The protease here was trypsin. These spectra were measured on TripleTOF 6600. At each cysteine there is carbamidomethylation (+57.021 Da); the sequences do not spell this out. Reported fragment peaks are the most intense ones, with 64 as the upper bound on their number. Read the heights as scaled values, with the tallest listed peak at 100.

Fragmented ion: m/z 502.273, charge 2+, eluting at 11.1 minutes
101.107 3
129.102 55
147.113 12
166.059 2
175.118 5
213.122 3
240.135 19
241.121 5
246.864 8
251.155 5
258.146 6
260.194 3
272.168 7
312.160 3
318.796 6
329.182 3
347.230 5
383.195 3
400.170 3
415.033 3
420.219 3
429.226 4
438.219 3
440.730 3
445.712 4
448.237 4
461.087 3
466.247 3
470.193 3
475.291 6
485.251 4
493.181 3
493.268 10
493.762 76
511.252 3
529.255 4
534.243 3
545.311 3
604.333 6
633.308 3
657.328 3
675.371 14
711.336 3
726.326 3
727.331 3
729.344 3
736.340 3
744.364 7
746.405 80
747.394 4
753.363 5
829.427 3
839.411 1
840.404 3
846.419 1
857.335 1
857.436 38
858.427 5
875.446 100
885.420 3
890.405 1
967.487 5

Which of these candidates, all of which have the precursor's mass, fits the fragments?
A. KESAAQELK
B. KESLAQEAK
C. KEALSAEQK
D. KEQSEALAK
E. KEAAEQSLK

E, peptide KEAAEQSLK.

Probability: 99%
Interpreted peaks: a1 101.107 | y1-H2O 129.102 | y1 147.113 | b2-H2O 240.135 | b2-NH3 241.121 | b2 258.146 | y2 260.194 | b3-NH3 312.160 | b3 329.182 | y3 347.230 | b4-NH3 383.195 | b8-H2O^2 420.219 | b8^2 429.226 | y8^2 438.219 | y4 475.291 | p-H2O^2 493.268 | p-NH3^2 493.762 | b5-H2O 511.252 | b5 529.255 | y5 604.333 | b6 657.328 | y6 675.371 | b7-NH3 727.331 | b7 744.364 | y7 746.405 | b8-H2O 839.411 | b8-NH3 840.404 | b8 857.436 | y8-NH3 858.427 | y8 875.446